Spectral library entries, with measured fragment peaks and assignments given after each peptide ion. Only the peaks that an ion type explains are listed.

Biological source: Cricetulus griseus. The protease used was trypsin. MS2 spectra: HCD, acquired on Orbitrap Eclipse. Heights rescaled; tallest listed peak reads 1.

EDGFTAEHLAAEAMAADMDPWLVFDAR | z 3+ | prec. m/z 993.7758
246.156,0.36 [y2]
491.221,0.07 [y4-NH3]
508.247,0.37 [y4]
607.319,0.21 [y5]
671.802,0.20 [b13^2+]
720.403,0.12 [y6]
1000.436,0.10 [b9]
1003.532,1.00 [y8]
1118.564,0.23 [y9]
1119.574,0.27 [y9 iso1]
1124.507,0.08 [b11-H2O]
1142.514,0.18 [b11]
1249.587,0.16 [y10]
1271.564,0.10 [b12]
1342.598,0.25 [b13]
1343.601,0.26 [b13 iso1]
1364.628,0.13 [y11]
1365.627,0.17 [y11 iso1]
1435.663,0.15 [y12]
1436.658,0.19 [y12 iso1]
Probability correct: 99%

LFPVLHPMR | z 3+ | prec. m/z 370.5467
120.080,1.00 [F immonium]
175.118,0.15 [y1]
202.110,0.07 [y3^2+]
233.165,0.54 [a2]
261.160,0.09 [b2]
270.639,0.16 [y4^2+]
283.832,0.15 [y7^3+]
310.212,0.04 [internal-PVL]
327.181,0.06 [y5^2+]
376.718,0.07 [y6^2+]
386.181,0.07 [y3-NH3]
403.212,0.45 [y3]
425.241,0.41 [y7^2+]
447.271,0.06 [internal-PVLH]
540.269,0.26 [y4]
653.354,0.48 [y5]
752.425,0.20 [y6]
Probability correct: 99%

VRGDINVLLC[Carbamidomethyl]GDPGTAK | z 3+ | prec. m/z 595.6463
155.082,0.07 [internal-PG]
201.124,0.08 [y2-NH3]
218.151,0.06 [y2]
256.130,0.05 [internal-PGT]
327.166,0.04 [internal-PGTA]
328.179,0.14 [b6^2+]
333.087,0.04 [internal-C[Carbamidomethyl]GD]
369.201,0.06 [b7-NH3^2+]
377.713,0.12 [b7^2+]
403.181,0.06 [y8^2+]
428.224,0.06 [b4]
455.261,0.11 [y5-H2O]
459.724,0.04 [y9^2+]
473.272,1.00 [y5]
541.312,0.08 [b5]
588.299,0.04 [y6]
645.314,0.21 [y7]
655.350,0.68 [b6]
726.424,0.28 [a7]
754.421,0.76 [b7]
805.349,0.48 [y8]
839.511,0.08 [a8]
867.503,0.35 [b8]
868.508,0.37 [b8 iso1]
918.433,0.36 [y9]
952.591,0.04 [a9]
980.587,0.09 [b9]
Probability correct: 99%

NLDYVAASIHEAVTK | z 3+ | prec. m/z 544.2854
171.113,0.07 [internal-VA]
200.139,1.00 [a2]
228.134,0.21 [b2]
230.151,0.05 [y2-H2O]
248.160,0.13 [y2]
251.103,0.31 [internal-DY-CO]
279.098,0.33 [internal-DY]
342.689,0.05 [y6^2+]
343.160,0.10 [b3]
378.164,0.13 [internal-DYV]
418.264,0.08 [y4]
442.744,0.08 [y8^2+]
478.266,0.14 [y9^2+]
513.782,0.40 [y10^2+]
547.307,0.11 [y5]
563.320,0.22 [y11^2+]
644.853,0.08 [y12^2+]
684.368,0.26 [y6]
702.365,0.12 [y13^2+]
702.862,0.13 [y13^2+ iso1]
797.447,0.08 [y7]
884.478,0.28 [y8]
955.518,0.29 [y9]
1026.548,0.46 [y10]
1125.620,0.08 [y11]
Probability correct: 99%

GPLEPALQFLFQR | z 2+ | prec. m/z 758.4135
155.081,0.18 [b2]
158.092,0.02 [y1-NH3]
169.097,0.03 [internal-PA]
175.119,0.04 [y1]
183.149,0.04 [internal-PL-CO]
211.144,0.03 [internal-PL]
215.140,0.04 [internal-LE-CO]
227.103,0.02 [internal-EP]
240.170,0.07 [a3]
242.151,0.02 [internal-LQ]
243.134,0.03 [internal-LE]
250.154,0.07 [b3-H2O]
261.160,0.02 [internal-FL]
268.165,0.19 [b3]
282.181,0.03 [internal-PAL]
303.177,0.02 [y2]
369.213,0.08 [a4]
397.208,0.13 [b4]
450.247,0.03 [y3]
560.319,0.12 [y9^2+]
563.331,0.03 [y4]
710.399,0.07 [y5]
749.403,0.02 [p-H2O^2+]
951.543,0.06 [y7]
1022.571,0.04 [y8]
1119.628,1.00 [y9]
1248.667,0.12 [y10]
1361.759,0.03 [y11]
Probability correct: 99%